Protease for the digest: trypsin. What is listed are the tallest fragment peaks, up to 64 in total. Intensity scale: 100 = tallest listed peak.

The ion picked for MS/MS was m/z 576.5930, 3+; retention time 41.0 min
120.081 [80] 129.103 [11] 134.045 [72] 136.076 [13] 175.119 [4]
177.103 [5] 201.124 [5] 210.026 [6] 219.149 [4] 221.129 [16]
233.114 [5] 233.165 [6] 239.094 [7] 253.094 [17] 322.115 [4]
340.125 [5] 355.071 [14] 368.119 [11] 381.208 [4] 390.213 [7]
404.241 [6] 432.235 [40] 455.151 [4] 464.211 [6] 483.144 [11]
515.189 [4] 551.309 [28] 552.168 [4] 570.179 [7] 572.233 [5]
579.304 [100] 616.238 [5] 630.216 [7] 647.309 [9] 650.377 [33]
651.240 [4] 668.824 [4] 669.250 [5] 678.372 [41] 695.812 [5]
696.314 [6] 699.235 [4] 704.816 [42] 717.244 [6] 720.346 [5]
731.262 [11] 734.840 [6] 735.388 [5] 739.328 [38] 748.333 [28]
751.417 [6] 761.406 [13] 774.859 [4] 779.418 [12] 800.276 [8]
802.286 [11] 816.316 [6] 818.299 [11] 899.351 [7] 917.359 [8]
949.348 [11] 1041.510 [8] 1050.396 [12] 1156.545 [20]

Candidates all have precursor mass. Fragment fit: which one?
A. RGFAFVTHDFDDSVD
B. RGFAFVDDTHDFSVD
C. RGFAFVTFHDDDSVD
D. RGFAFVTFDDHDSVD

The answer is D. In terms of matched b and y ions, the counts are 12 for A, 8 for B, 13 for C and 16 for D.

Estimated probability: 0.99
Fragment assignments:
579.304	b_5
120.081	imm(F)
134.045	y_1
704.816	b_12++
678.372	b_6
432.235	b_4
739.328	b_13-H2O++
650.377	a_6
748.333	b_13++
551.309	a_5
1156.545	b_10
253.094	int. DH
761.406	b_7-H2O
1050.396	y_9
779.418	b_7
368.119	int. DDH
949.348	y_8
483.144	int. DDHD
802.286	y_7
647.309	b_11++
1041.510	b_9
390.213	b_7++
696.314	b_12-H2O++ isotope
404.241	a_4
340.125	int. HDS
695.812	b_12-H2O++
669.250	y_6-H2O
572.233	y_5
233.114	y_2
201.124	int. VT
322.115	int. HDS-H2O
455.151	int. DHDS
515.189	int. FDDH
381.208	b_7-H2O++